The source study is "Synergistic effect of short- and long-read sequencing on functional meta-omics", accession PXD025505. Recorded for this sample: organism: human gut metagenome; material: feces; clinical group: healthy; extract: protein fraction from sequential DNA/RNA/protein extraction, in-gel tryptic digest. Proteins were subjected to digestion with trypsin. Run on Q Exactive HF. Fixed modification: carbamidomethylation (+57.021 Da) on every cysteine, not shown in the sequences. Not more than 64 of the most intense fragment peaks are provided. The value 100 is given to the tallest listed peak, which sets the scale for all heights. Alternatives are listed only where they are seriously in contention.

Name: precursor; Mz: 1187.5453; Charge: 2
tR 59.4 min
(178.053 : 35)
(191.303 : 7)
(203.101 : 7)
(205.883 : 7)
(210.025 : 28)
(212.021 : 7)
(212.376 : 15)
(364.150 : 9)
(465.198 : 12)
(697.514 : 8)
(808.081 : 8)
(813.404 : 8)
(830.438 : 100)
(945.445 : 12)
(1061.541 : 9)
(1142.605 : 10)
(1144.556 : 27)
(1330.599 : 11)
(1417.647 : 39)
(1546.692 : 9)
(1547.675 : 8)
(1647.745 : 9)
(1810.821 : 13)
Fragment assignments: {"b2": 203.101, "internal TFD": 364.150, "b4": 465.198, "y7-NH3": 813.404, "y7": 830.438, "y8": 945.445, "y10": 1144.556, "y12": 1417.647, "y13": 1546.692, "y14": 1647.745, "y15": 1810.821}
Interpretation: TTFDVYTESWAQDPSQENKK (strong, 90%)
Modified residues: none
Error: -0.0 ppm
Backbone bonds with an ion: 9 of 19
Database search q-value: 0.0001
Residues whose order the peaks leave open: F3-D4, S9-W10, A11-Q12, P14-K20